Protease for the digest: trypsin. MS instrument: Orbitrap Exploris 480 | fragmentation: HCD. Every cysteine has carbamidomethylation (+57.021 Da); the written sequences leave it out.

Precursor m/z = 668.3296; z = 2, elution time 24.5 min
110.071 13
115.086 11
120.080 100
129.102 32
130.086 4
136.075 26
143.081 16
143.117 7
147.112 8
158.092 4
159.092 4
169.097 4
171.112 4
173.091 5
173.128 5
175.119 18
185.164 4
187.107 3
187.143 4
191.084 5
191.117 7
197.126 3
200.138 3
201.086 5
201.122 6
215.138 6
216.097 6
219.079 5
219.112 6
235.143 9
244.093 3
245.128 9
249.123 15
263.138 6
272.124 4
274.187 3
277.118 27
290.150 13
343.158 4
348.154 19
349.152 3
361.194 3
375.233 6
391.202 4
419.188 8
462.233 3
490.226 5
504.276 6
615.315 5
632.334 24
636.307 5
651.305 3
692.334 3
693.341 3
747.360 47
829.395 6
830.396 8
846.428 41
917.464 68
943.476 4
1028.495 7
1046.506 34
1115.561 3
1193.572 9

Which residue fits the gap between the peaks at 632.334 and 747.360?
Between the peaks lies a gap of 115.026, matching aspartate (D), for which the residue mass is 115.027.

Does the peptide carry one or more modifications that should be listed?
No modifications to list.

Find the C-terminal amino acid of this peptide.
Arginine, written R.

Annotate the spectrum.
115.086 a2, 120.080 immonium F, 143.081 b2, 143.117 internal-AV-CO, 158.092 y1-NH3, 171.112 internal-AV, 173.091 internal-EA-CO, 173.128 internal-TV-CO, 175.119 y1, 191.117 internal-AF-CO, 201.086 internal-EA, 201.122 internal-TV, 216.097 internal-DQ-CO, 219.112 internal-AF, 244.093 internal-DQ, 249.123 internal-FE-CO, 274.187 y2, 277.118 internal-FE, 290.150 b3, 343.158 internal-VDQ, 348.154 internal-AFE, 375.233 y3, 419.188 b4, 462.233 a5, 490.226 b5, 504.276 y4, 632.334 y5, 747.360 y6, 829.395 y7-NH3, 846.428 y7, 917.464 y8, 1028.495 y9-H2O, 1046.506 y9, 1193.572 y10

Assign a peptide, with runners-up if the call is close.
AAFEAVDQETVR 0.99

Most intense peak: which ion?
For m/z 120.080, the assignment is immonium F: the immonium ion of phenylalanine.

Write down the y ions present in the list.
y1, y2, y3, y4, y5, y6, y7, y8, y9 and y10.

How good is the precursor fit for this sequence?
theoretical_mz=668.3306; error=-1.5 ppm.

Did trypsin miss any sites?
There are none.